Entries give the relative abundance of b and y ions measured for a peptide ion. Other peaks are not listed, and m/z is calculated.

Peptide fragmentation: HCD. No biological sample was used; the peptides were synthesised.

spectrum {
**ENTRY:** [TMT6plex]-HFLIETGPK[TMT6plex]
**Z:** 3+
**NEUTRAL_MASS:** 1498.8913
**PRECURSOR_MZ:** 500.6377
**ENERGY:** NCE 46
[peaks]
184.118   4 "b1++"
237.168   21 "y2++"
257.652   8 "b2++"
314.194   3 "b3++"
316.202   1 "y4++"
367.229   100 "b1"
376.276   47 "y1"
473.328   32 "y2"
514.298   85 "b2"
530.350   20 "y3"
627.382   36 "b3"
631.398   11 "y4"
740.466   3 "b4"
760.440   3 "y5"
}

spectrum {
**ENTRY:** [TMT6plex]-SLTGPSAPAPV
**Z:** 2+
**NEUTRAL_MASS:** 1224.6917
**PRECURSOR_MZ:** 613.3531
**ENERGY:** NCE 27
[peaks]
215.139   100 "y2"
286.176   1 "y3"
383.229   19 "y4"
430.286   1 "b2"
454.266   3 "y5"
531.334   3 "b3"
588.355   4 "b4"
772.440   8 "b6"
843.477   48 "b7"
940.530   1 "b8"
1011.567   56 "b9"
}

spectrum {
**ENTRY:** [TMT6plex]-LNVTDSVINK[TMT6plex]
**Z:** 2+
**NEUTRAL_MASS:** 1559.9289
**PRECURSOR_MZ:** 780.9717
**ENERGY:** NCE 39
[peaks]
343.254   95 "b1"
376.276   69 "y1"
457.297   95 "b2"
490.319   76 "y2"
556.366   37 "b3"
603.403   46 "y3"
657.413   16 "b4"
702.471   11 "y4"
772.440   100 "b5"
789.503   54 "y5"
859.472   30 "b6"
904.530   14 "y6"
958.541   28 "b7"
1005.578   27 "y7"
1071.625   17 "b8"
1104.646   9 "y8"
1185.668   8 "b9"
1218.689   16 "y9"
}

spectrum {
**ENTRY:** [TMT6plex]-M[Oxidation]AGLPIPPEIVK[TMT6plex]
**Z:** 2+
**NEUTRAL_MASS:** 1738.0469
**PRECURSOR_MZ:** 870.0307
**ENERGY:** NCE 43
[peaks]
376.276   74 "y1"
377.206   14 "b1"
448.243   7 "b2"
456.292   15 "y6++"
475.344   41 "y2"
505.264   25 "b3"
588.428   26 "y3"
618.348   30 "b4"
715.401   3 "b5"
717.471   9 "y4"
814.524   29 "y5"
828.485   6 "b6"
911.576   100 "y6"
1024.660   2 "y7"
1121.713   7 "y8"
1291.819   1 "y10"
}

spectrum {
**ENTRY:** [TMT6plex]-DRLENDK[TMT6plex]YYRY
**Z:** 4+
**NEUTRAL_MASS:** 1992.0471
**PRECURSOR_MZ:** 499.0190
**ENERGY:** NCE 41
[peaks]
182.081   45 "y1"
251.153   36 "b2++"
338.182   27 "y2"
345.197   36 "b1"
372.216   18 "b4++"
429.238   23 "b5++"
443.922   55 "b7+++"
486.751   100 "b6++"
498.277   64 "b8+++"
501.246   41 "y3"
511.287   55 "y5++"
550.293   27 "y10+++"
552.631   45 "b9+++"
568.801   27 "y6++"
625.822   55 "y7++"
664.309   27 "y4"
690.343   23 "y8++"
746.885   14 "y9++"
828.443   5 "b9++"
}

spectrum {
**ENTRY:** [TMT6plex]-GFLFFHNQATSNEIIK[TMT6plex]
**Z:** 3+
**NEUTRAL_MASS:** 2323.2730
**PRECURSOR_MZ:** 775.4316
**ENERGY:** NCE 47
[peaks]
287.192   24 "b1"
366.247   1 "y4++"
376.276   52 "y1"
434.260   74 "b2"
489.360   30 "y2"
489.774   5 "b6++"
546.795   7 "b7++"
547.344   100 "b3"
602.444   9 "y3"
610.824   2 "b8++"
694.413   93 "b4"
731.486   3 "y4"
841.481   35 "b5"
845.529   2 "y5"
932.561   1 "y6"
978.540   1 "b6"
1033.609   1 "y7"
}

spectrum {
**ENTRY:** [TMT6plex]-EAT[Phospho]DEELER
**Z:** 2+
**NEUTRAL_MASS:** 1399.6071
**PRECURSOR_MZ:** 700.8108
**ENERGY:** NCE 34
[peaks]
175.119   99 "y1"
304.162   8 "y2"
359.213   43 "b1"
417.246   45 "y3"
430.250   22 "b2"
546.288   35 "y4"
611.264   4 "b3"
675.331   100 "y5"
726.291   21 "b4"
790.358   44 "y6"
855.333   8 "b5"
984.376   18 "b6"
1097.460   5 "b7"
1226.503   8 "b8"
}

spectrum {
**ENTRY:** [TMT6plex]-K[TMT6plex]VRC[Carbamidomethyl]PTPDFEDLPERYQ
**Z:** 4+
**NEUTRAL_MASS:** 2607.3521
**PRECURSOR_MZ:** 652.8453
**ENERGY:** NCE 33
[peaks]
147.076   8 "y1"
294.218   2 "b1++"
310.140   2 "y2"
346.672   32 "y5++"
400.914   5 "b6+++"
403.214   2 "y6++"
466.241   5 "y3"
471.608   47 "b8+++"
520.630   10 "b9+++"
563.645   24 "b10+++"
595.283   11 "y4"
600.868   10 "b6++"
601.987   85 "b11+++"
639.682   5 "b12+++"
692.336   100 "y5"
706.908   35 "b8++"
780.442   7 "b9++"
805.420   13 "y6"
844.963   4 "b10++"
902.477   59 "b11++"
920.447   13 "y7"
959.019   5 "b12++"
1049.490   3 "y8"
1196.558   2 "y9"
}

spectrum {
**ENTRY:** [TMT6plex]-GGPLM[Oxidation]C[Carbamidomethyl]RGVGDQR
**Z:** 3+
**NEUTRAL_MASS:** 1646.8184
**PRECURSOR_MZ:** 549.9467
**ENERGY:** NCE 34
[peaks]
175.119   5 "y1"
303.178   100 "y2"
344.213   3 "b2"
475.226   2 "y4"
509.262   2 "b7++"
554.350   6 "b4"
587.307   1 "b9++"
631.316   3 "y6"
673.331   51 "b11++"
737.361   1 "b12++"
}

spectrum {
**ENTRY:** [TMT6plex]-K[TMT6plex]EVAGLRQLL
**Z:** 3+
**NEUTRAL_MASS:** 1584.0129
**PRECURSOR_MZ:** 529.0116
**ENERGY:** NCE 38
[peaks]
132.102   2 "y1"
245.186   1 "y2"
294.218   2 "b1++"
358.739   10 "b2++"
408.273   4 "b3++"
443.792   3 "b4++"
472.302   6 "b5++"
528.845   5 "b6++"
529.346   100 "y4"
606.895   2 "b7++"
699.451   1 "y6"
716.471   4 "b2"
770.488   2 "y7"
869.557   1 "y8"
}

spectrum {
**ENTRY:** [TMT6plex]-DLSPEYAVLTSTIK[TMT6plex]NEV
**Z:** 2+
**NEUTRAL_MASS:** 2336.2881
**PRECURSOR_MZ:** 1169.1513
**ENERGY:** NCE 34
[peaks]
345.197   56 "b1"
458.281   48 "b2"
545.313   100 "b3"
718.430   37 "y4"
771.409   32 "b5"
831.514   14 "y5"
932.561   11 "y6"
934.472   27 "b6"
989.069   27 "b14++"
1005.509   36 "b7"
1019.593   22 "y7"
1046.091   14 "b15++"
1104.578   34 "b8"
1110.612   20 "b16++"
1120.641   29 "y8"
1217.661   19 "b9"
1233.725   31 "y9"
1318.709   5 "b10"
1332.794   13 "y10"
1403.831   15 "y11"
1566.894   9 "y12"
1792.989   14 "y14"
1880.021   3 "y15"
}

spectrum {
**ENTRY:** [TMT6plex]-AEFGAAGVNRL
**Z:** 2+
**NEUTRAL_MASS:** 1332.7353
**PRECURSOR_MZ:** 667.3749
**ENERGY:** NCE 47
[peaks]
132.102   3 "y1"
288.203   20 "y2"
301.207   100 "b1"
430.250   91 "b2"
501.314   2 "y4"
558.336   5 "y5"
577.318   21 "b3"
601.828   2 "b10++"
629.373   5 "y6"
634.340   70 "b4"
700.410   3 "y7"
705.377   69 "b5"
757.432   8 "y8"
776.414   28 "b6"
833.435   49 "b7"
904.500   15 "y9"
932.504   4 "b8"
1033.542   5 "y10"
}

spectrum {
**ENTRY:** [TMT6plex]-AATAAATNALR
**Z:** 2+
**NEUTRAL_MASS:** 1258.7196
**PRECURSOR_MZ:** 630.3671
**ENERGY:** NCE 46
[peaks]
175.119   100 "y1"
288.203   10 "y2"
301.207   68 "b1"
372.244   38 "b2"
473.283   51 "y4"
544.329   77 "b4"
615.366   94 "b5"
645.368   6 "y6"
686.403   51 "b6"
716.405   11 "y7"
787.442   27 "y8"
888.490   8 "y9"
901.494   14 "b8"
959.527   10 "y10"
}